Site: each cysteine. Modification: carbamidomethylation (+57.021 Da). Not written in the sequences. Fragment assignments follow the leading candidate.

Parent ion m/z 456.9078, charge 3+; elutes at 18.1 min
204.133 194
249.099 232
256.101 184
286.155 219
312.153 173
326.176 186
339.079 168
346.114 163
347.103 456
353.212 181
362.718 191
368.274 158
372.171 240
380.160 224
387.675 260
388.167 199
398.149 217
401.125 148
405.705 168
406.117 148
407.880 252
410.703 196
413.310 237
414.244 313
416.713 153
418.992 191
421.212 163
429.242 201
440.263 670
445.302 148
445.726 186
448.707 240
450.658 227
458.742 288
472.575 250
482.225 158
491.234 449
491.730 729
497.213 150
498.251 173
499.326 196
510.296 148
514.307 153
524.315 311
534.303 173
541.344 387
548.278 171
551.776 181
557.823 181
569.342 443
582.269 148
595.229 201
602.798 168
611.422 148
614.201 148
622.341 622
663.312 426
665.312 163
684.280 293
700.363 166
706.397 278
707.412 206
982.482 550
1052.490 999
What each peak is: 204.133 y2 +GK; 663.312 y6; 569.342 b5; 706.397 b6 +H; 491.234 b8^2 +CD; 1052.490 b9 +A; 491.730 y9-18^2; 482.225 b8-18^2; 602.798 b11-18^2; 541.344 a5; 347.103 int(CDA)
Leading candidate: RLVAEHCDALGK
Confidence: 90%
Not ruled out: none close
Elemental formula: C57H97N19O18S; Calculated mass: 1367.6980 Da; Explained intensity: 29%; Backbone bonds with an ion: 5 of 11; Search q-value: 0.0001; Protein: 23S rRNA Gm2251 methyltransferase (CCNA_01297, A0A0H3C674); Location: 233-244; Measured neutral mass: 1367.702 Da

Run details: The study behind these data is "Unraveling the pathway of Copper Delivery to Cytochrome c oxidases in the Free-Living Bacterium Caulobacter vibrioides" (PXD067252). Organism: Caulobacter vibrioides NA1000. Sample conditions: strain: NA1000; material: whole cells. enzyme=trypsin. Spectrometer: timsTOF Pro.